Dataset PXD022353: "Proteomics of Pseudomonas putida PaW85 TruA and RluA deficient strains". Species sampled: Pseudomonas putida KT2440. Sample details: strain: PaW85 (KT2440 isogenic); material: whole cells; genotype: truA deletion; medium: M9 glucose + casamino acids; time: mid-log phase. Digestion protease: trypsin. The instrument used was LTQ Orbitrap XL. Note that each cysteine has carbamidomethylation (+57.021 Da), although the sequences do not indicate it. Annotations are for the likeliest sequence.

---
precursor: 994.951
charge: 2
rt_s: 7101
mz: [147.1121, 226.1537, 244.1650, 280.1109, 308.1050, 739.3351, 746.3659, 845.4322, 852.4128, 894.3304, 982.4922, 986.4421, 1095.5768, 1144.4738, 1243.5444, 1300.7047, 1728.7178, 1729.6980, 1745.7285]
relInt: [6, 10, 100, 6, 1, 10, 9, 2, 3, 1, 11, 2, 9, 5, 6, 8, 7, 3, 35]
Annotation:
147.1121	y1
244.1650	y2
746.3659	y7
845.4322	y8
982.4922	y9
1095.5768	y10
308.1050	b2
894.3304	b7
1144.4738	b9
1243.5444	b10
1745.7285	b15
226.1537	y2-H2O
1728.7178	b15-NH3
280.1109	a2
986.4421	parent-NH3^2
Sequence: CFEDENVIHVSNSVDPK
ID confidence: probable
PTMs: only the fixed ones
Chemical formula: C84H129N23O31S
Monoisotopic mass: 1987.8946 Da
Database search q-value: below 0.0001
Protein: Ribosome-binding ATPase YchF (ychF, Q88PX9)
Protein positions: 106-122
Order not fixed by the main ion series: C1-F2, E3-V7, S11-D15